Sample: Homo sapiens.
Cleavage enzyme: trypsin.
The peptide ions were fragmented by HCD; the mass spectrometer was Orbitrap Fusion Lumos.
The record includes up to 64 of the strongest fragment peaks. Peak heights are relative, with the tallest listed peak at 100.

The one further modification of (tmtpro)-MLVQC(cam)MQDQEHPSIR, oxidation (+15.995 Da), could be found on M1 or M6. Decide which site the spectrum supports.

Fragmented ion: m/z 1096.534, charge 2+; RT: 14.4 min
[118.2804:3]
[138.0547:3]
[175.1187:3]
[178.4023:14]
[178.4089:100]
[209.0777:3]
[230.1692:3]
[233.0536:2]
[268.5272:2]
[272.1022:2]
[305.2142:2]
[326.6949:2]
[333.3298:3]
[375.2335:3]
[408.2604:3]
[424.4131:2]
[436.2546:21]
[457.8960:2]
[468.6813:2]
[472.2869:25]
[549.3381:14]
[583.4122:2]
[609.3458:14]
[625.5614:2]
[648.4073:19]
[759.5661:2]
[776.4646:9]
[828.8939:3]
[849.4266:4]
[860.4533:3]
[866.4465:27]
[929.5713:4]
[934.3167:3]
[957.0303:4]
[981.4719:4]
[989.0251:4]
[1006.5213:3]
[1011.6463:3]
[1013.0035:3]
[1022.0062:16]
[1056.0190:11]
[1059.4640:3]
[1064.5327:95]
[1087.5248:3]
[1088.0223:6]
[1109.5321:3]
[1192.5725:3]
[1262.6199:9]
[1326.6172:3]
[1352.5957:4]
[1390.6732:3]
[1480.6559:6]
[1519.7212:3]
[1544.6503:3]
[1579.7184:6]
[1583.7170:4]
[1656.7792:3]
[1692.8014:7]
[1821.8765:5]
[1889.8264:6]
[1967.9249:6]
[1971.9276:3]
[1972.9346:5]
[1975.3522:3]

Localized to M6: (tmtpro)-MLVQC(cam)M(ox)QDQEHPSIR. The observation of b1 at 436.2546, b2 at 549.3381 and b3 at 648.4073 is consistent with M6 and inconsistent with M1.

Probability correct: 0.99
Fragment matches: {"175.1187": "y1", "305.2142": "whole tag", "375.2335": "y3", "408.2604": "a1", "436.2546": "b1", "472.2869": "y4", "549.3381": "b2", "609.3458": "y5", "648.4073": "b3", "776.4646": "b4", "849.4266": "y7-17", "866.4465": "y7", "981.4719": "y8", "1064.5327": "precursor-64(2+)", "1087.5248": "precursor-18(2+)", "1088.0223": "precursor-17(2+)", "1109.5321": "y9", "1192.5725": "y10-64", "1262.6199": "b8-64", "1326.6172": "b8", "1352.5957": "y11-64", "1390.6732": "b9-64", "1480.6559": "y12-64", "1519.7212": "b10-64", "1544.6503": "y12", "1579.7184": "y13-64", "1583.7170": "b10", "1656.7792": "b11-64", "1692.8014": "y14-64"}